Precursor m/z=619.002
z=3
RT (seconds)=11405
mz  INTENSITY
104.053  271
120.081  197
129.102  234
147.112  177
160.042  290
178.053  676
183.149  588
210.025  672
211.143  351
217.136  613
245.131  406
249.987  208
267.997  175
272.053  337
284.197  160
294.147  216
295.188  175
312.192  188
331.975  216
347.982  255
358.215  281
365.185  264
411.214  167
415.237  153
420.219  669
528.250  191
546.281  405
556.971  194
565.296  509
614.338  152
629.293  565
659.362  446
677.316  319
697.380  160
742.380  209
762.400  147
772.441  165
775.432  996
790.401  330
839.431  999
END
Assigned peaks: 147.112 (y1 +K), 294.147 (y2 +M[+15.9949]), 365.185 (y3 +A), 528.250 (y4 +Y), 629.293 (y5 +T), 742.380 (y6 +L), 839.431 (y7 +P), 420.219 (y7(2+)), 245.131 (b2 +ML), 358.215 (b3 +L), 677.316 (b6 +MMG), 790.401 (b7 +L), 129.102 (y1-H2O), 565.296 (y5-CH4SO), 775.432 (y7-CH4SO), 411.214 (y7-H2O(2+)), 217.136 (a2), 762.400 (a7), 183.149 (int(LP-CO)), 211.143 (int(LP)), 284.197 (int(GLL)), 312.192 (int(PLT)), 415.237 (int(MGLL)), 104.053 (imm M)
Suggested sequence: MLLMMGLLLPLTYAM[+15.9949]K 0.99
Cleavages seen: 11 of 15
Protein match: Cytochrome c1, heme protein, mitochondrial (Cyc1, Q9D0M3)
Location: 292-307
Organism: Mus musculus
Neutral mass: 1853.984 Da
Order not fixed by the main ion series: M1-L2, M4-G6

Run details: Organisms in this study: Homo sapiens and Mus musculus. Sample conditions: material: heart; time: neonatal (postnatal day 1); extract: mitochondria-enriched protein extract. Peptides were produced with trypsin as the protease. Analysis was carried out on Q Exactive.